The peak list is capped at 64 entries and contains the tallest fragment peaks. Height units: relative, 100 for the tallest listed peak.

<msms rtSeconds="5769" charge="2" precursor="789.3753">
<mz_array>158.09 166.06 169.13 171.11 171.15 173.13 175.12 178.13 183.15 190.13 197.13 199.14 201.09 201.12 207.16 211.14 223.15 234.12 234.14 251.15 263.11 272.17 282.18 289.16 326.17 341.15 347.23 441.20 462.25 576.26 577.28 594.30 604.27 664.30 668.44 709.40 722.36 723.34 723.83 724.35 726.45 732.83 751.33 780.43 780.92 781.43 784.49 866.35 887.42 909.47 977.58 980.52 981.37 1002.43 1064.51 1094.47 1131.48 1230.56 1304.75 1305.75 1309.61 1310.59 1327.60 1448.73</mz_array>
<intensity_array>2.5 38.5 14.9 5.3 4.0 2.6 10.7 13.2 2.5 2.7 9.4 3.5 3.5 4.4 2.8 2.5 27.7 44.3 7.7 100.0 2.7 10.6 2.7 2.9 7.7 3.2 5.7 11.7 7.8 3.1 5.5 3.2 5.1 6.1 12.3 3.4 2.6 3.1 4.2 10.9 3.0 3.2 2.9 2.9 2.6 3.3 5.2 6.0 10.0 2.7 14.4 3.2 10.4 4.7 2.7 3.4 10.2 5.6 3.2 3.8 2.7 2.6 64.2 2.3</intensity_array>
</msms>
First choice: LHPVEDYFDDLSK (confidence 99%)
Modified residues: none | Chemical formula: C72H104N16O24 | Monoisotopic mass: 1576.7409 Da | Matched intensity: 56% | Bonds covered: 11 of 12 | Species: Ruegeria pomeroyi | Order taken from the database: S12-K13
What each peak is: 234.14 = y2+, 347.23 = y3+, 462.25 = y4+, 577.28 = y5+, 724.35 = y6+, 887.42 = y7+, 1002.43 = y8+, 1131.48 = y9+, 1230.56 = y10+, 1327.60 = y11+, 664.30 = y11++, 732.83 = y12++, 251.15 = b2+, 1310.59 = y11-NH3+, 723.83 = y12-H2O++, 223.15 = a2+, 169.13 = int PV-CO, 173.13 = int LS-CO, 197.13 = int PV, 201.12 = int LS, 326.17 = int PVE, 441.20 = int PVED, 751.33 = int PVEDYF

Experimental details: Species listed for the study: Alteromonas macleodii and Ruegeria pomeroyi DSS-3. The enzyme used for digestion was trypsin. Instrument for these spectra: Orbitrap Fusion.